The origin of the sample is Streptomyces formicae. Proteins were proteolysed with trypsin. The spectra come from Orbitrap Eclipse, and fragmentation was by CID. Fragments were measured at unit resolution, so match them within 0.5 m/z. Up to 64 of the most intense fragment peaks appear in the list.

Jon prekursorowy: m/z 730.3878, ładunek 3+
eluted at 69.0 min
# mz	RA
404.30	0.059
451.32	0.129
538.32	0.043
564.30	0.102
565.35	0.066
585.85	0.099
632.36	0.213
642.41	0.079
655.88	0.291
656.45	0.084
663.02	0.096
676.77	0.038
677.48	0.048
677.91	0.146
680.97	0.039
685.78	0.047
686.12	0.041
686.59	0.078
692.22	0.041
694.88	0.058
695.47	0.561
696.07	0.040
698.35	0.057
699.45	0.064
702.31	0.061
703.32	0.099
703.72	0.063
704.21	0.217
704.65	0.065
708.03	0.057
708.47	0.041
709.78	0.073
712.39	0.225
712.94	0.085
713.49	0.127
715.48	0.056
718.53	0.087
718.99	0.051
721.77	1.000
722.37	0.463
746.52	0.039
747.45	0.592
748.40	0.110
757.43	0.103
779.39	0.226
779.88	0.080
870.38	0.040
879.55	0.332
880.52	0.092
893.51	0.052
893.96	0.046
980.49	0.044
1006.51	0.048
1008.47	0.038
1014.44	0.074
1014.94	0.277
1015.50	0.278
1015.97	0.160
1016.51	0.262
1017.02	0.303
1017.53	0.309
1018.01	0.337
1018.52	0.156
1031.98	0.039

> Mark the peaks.
404.30 [b(1)], 451.32 [y(1)], 632.36 [b(3)], 655.88 [b(8)++], 712.94 [b(10)++ or y(9)-H2O++], 721.77 [y(9)++], 747.45 [b(4)], 748.40 [b(4) iso1], 779.39 [y(10)++], 879.55 [y(5)], 880.52 [y(5) iso1]

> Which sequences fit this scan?
[+304.2071]-VLDDYREDGGWQK[+304.2071] (firm)

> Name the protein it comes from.
Sugar-binding protein (KY5_2806, A0A291Q8S0), residues 296 to 308.

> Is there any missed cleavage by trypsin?
1, namely after R6.

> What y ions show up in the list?
y1, y5, y9 and y10.